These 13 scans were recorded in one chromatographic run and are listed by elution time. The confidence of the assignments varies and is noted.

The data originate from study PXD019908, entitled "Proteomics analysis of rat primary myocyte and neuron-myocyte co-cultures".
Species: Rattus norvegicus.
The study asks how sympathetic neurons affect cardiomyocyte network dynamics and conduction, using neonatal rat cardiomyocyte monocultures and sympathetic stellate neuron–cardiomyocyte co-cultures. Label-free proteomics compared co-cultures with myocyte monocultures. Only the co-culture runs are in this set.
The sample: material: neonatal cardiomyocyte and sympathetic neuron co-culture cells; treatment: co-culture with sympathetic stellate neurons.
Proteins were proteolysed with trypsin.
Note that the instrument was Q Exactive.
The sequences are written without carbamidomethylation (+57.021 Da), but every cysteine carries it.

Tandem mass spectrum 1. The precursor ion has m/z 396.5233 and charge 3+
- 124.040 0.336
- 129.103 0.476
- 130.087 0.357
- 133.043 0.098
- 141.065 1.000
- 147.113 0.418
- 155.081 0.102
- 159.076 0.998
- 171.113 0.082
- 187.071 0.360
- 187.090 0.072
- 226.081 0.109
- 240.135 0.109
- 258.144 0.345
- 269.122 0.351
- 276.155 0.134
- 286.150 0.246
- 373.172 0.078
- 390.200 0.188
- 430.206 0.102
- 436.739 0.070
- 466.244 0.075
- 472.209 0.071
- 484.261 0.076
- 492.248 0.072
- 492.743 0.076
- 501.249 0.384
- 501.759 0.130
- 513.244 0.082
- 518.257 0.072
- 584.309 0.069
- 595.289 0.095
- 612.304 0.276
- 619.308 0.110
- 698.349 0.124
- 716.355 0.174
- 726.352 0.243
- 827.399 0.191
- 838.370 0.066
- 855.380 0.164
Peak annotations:
147.113: y1
276.155: y2
390.200: y3
518.257: y4
619.308: y5
716.355: y6
436.739: y7++
501.249: y8++
187.071: b2
472.209: b4
129.103: y1-H2O
130.087: y1-NH3
258.144: y2-H2O
373.172: y3-NH3
187.090: y3-NH3++
698.349: y6-H2O
492.248: y8-H2O++
492.743: y8-NH3++
159.076: a2
286.150: int. ER
Best hit: GEERPTQNEK
Match probability: 90%

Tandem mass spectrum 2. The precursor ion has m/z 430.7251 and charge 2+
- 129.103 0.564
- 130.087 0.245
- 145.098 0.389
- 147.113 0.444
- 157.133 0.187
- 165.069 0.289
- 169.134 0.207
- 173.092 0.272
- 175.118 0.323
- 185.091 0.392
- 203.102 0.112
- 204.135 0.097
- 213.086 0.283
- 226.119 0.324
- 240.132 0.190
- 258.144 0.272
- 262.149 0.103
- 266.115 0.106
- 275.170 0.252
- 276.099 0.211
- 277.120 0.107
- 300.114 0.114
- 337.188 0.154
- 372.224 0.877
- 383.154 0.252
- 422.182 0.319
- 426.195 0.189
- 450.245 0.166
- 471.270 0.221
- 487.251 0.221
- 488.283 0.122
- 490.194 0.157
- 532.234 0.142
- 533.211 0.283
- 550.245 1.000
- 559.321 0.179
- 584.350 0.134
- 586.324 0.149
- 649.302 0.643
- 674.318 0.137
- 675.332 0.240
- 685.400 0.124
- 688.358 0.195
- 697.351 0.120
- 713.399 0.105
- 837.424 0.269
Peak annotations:
147.113: y1
204.135: y2
275.170: y3
488.283: y6
559.321: y7
688.358: y8
173.092: b2
129.103: y1-H2O
130.087: y1-NH3
258.144: y3-NH3
145.098: a2
Best hit: TAEAGGVAGK
Match probability: 99%

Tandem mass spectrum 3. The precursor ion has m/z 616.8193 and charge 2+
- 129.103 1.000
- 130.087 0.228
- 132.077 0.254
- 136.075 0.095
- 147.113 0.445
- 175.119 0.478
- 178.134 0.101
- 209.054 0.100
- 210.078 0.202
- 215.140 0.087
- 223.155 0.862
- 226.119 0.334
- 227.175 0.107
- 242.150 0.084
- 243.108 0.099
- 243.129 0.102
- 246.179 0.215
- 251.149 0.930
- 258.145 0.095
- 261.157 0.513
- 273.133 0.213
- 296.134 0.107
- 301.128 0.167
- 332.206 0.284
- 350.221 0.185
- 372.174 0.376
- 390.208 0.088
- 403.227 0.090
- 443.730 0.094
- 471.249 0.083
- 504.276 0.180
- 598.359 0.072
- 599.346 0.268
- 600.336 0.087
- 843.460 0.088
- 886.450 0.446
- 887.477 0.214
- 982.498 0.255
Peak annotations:
147.113: y1
261.157: y2
504.276: y4
982.498: y8
251.149: b2
350.221: b3
129.103: y1-H2O
130.087: y1-NH3
332.206: b3-H2O
223.155: a2
136.075: immonium Y
Best hit: HLVYESDKNK
Match probability: 65%

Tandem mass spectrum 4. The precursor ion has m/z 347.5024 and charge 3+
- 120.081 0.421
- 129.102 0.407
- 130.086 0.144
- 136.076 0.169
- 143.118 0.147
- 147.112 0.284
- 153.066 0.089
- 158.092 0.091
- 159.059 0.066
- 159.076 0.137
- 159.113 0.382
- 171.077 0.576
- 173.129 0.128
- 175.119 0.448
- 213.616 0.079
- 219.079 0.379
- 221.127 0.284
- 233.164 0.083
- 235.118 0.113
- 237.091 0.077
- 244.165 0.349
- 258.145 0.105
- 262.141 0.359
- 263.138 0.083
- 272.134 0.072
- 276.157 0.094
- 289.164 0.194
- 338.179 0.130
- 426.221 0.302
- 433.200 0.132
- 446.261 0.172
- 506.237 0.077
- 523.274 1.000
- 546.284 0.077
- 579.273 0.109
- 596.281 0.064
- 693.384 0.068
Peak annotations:
175.119: y1
289.164: y2
426.221: y3
213.616: y3++
523.274: y4
262.141: y4++
693.384: y6
158.092: y1-NH3
272.134: y2-NH3
219.079: a2
Best hit: DMTGLPHNR
Match probability: 99%

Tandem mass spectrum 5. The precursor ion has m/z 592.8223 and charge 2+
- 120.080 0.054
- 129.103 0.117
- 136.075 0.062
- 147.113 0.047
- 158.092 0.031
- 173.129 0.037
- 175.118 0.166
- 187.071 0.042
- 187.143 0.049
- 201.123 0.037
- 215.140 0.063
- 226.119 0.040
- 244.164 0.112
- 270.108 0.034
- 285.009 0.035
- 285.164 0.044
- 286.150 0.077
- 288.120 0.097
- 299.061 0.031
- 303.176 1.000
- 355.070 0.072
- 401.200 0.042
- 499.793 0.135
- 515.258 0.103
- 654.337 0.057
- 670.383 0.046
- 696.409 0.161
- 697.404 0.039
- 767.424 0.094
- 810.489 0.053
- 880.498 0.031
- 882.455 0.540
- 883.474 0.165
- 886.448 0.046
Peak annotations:
175.118: y1
303.176: y2
515.258: y4
499.793: y8++
187.071: b2
288.120: b3
401.200: b4
670.383: b6
882.455: b8
158.092: y1-NH3
285.164: y2-H2O
286.150: y2-NH3
654.337: y5-NH3
767.424: y6-NH3
880.498: y7-NH3
270.108: b3-H2O
187.143: int. TL-CO
215.140: int. TL
Best hit: ADTLLRPDQR
Match probability: 99%

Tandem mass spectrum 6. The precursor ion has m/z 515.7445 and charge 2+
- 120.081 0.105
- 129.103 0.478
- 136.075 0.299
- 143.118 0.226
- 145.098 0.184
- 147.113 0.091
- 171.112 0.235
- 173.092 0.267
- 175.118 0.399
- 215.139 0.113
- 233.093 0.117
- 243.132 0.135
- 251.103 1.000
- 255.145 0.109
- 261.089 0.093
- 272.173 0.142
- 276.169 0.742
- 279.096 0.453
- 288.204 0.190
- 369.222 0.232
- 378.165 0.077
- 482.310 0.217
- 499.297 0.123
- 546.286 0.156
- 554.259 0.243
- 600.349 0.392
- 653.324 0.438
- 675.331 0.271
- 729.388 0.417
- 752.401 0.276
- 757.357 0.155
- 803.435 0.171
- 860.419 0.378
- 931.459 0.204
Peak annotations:
175.118: y1
276.169: y2
554.259: y4
653.324: y5
752.401: y6
279.096: b2
378.165: b3
261.089: b2-H2O
251.103: a2
136.075: immonium Y
Best hit: DYVVYDTR
Match probability: 99%

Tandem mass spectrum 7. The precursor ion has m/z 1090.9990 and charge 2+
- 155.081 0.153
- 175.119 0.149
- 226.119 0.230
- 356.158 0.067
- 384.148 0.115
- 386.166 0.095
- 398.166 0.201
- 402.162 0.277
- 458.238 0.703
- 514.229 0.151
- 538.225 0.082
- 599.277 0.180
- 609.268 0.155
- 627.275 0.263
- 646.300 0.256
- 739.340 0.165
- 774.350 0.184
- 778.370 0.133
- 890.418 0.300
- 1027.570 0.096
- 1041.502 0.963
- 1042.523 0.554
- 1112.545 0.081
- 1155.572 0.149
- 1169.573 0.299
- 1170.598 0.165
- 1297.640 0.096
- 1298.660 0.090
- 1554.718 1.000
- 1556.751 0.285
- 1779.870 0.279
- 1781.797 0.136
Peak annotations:
175.119: y1
458.238: y4
646.300: y6
774.350: y7
1041.502: y10
1112.545: y11
1169.573: y12
1297.640: y13
1554.718: y16
1779.870: y19
890.418: y19++
402.162: b5
627.275: b8
384.148: b5-H2O
538.225: b7-H2O
609.268: b8-H2O
599.277: a8
155.081: int. PG
226.119: int. GAP
386.166: int. P[Oxidation]GSQ
514.229: int. P[Oxidation]GSQGA
Best hit: GDTGAPGAP[Oxidation]GSQGAPGLQGMPGER
Match probability: 90%

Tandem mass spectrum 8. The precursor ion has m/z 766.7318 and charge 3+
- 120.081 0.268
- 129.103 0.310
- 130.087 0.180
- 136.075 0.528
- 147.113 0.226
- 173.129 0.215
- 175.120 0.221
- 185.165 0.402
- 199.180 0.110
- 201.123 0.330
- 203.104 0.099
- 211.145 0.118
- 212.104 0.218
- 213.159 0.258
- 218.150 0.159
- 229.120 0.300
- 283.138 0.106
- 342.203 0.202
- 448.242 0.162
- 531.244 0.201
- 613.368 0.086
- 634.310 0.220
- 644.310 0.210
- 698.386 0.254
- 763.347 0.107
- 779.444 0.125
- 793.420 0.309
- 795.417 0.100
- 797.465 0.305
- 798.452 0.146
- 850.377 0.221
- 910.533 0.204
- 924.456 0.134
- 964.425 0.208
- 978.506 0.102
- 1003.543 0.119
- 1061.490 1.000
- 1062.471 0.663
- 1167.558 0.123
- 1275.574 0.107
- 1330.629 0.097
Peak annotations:
147.113: y1
218.150: y2
448.242: y4
634.310: y6
763.347: y7
850.377: y8
964.425: y9
1061.490: y10
531.244: y10++
1275.574: y12
213.159: b2
698.386: b8
797.465: b9
910.533: b10
129.103: y1-H2O
130.087: y1-NH3
201.123: y2-NH3
779.444: b9-H2O
185.165: a2
212.104: int. PN
229.120: int. LD
342.203: int. LLD
Best hit: LVGQGATAVLLDVPNSEGETEAK
Match probability: 99%

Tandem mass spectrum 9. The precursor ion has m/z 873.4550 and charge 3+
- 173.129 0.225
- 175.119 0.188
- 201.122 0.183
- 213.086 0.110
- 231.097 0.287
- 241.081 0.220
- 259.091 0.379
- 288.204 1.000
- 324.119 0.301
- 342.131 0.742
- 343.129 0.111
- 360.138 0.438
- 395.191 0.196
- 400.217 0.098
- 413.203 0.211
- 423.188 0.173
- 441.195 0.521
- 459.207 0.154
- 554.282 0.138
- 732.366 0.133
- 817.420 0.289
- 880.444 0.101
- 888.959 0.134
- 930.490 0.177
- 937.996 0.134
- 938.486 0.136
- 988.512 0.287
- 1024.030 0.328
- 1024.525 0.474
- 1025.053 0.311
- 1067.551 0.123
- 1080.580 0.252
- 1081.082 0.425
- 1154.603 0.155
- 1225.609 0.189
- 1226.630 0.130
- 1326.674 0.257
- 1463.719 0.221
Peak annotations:
175.119: y1
288.204: y2
817.420: y7
930.490: y8
1067.551: y9
1154.603: y10
1225.609: y11
1326.674: y12
1463.719: y13
732.366: y13++
937.996: y17++
988.512: y18++
1024.030: y19++
1080.580: y20++
259.091: b2
360.138: b3
459.207: b4
241.081: b2-H2O
342.131: b3-H2O
441.195: b4-H2O
554.282: b5-H2O
1024.525: b10-H2O
231.097: a2
173.129: int. TV-CO
201.122: int. TV
400.217: int. ATVQ
1081.082: y20++ isotope
Best hit: EETVLATVQALHTASHLSQQADLR
Match probability: 99%

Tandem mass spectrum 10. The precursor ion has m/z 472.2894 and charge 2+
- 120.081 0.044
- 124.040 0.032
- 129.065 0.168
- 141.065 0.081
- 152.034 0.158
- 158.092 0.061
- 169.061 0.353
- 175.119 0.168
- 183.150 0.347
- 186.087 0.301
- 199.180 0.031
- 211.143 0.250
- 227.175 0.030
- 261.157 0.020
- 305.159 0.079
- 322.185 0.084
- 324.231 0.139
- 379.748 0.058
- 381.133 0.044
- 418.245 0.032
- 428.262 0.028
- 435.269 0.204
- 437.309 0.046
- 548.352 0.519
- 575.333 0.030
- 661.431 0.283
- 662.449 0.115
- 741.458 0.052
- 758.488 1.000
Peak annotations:
175.119: y1
322.185: y2
435.269: y3
548.352: y4
661.431: y5
758.488: y6
379.748: y6++
186.087: b2
305.159: y2-NH3
418.245: y3-NH3
741.458: y6-NH3
169.061: b2-NH3
158.092: a2
183.150: int. PL-CO
199.180: int. LL-CO
211.143: int. PL
227.175: int. LL
261.157: int. LF
437.309: int. PLLL
120.081: immonium F
Best hit: GQPLLLFR
Match probability: 99%

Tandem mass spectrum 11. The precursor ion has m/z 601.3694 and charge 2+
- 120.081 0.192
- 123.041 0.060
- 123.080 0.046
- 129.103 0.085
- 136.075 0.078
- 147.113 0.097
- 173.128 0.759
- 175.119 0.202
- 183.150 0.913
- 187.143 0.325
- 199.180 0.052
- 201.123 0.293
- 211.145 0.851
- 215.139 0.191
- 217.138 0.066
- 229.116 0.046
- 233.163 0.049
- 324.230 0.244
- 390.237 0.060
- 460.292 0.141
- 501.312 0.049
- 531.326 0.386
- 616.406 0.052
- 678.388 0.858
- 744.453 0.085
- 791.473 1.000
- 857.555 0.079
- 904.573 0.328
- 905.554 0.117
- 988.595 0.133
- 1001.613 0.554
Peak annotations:
175.119: y1
460.292: y4
531.326: y5
678.388: y6
791.473: y7
904.573: y8
1001.613: y9
501.312: y9++
201.123: b2
173.128: a2
183.150: int. PL-CO
211.145: int. PL
324.230: int. PLL
120.081: immonium F
Best hit: TVPLLFASVVR
Match probability: 99%

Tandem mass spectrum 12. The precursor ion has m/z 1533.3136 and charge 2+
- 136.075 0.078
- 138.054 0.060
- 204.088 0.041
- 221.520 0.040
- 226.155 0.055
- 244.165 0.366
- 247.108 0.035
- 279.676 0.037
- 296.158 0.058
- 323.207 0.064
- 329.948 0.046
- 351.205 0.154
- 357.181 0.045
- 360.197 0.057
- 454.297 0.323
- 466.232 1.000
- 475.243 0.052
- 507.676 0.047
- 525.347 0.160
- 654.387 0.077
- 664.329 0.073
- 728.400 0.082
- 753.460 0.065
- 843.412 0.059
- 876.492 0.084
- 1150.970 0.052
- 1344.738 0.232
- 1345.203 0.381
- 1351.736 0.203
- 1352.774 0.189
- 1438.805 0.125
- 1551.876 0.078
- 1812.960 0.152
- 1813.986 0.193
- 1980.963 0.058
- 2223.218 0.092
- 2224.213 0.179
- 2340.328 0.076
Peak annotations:
244.165: y2
454.297: y4
525.347: y5
654.387: y6
753.460: y7
1351.736: y13
1438.805: y14
1551.876: y15
1812.960: y18
2223.218: y22
1344.738: y27++
728.400: b7
843.412: b8
226.155: y2-H2O
247.108: b2-H2O
360.197: b3-H2O
351.205: int. PPGV
466.232: int. PPGVD
136.075: immonium Y
2224.213: y22 isotope
Best hit: YTLPPGVDPTLVSSSLSPEGTLTVEAPLPK
Match probability: 90%

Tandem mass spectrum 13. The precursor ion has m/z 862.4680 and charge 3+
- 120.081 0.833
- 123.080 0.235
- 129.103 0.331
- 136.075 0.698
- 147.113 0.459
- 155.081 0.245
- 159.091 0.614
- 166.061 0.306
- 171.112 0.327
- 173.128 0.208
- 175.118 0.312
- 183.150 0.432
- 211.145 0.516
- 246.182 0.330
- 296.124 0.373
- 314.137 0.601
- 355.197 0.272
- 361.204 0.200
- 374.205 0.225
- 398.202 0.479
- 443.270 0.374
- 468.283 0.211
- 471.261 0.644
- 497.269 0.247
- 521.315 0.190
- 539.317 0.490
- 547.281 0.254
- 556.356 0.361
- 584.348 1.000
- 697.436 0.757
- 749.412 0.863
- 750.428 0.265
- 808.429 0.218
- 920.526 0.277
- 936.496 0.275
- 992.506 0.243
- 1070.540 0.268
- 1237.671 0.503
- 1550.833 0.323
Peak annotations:
147.113: y1
246.182: y2
361.204: y3
1237.671: y11
1550.833: y14
355.197: b4
539.317: b6
936.496: b10
129.103: y1-H2O
521.315: b6-H2O
296.124: int. PTD-H2O
314.137: int. PTD
398.202: int. PTAQ
468.283: int. PSVAL
497.269: int. PTAQV
120.081: immonium F
136.075: immonium Y
Best hit: APSVALPTAQVPTDPGYFSVLLDVK
Match probability: 90%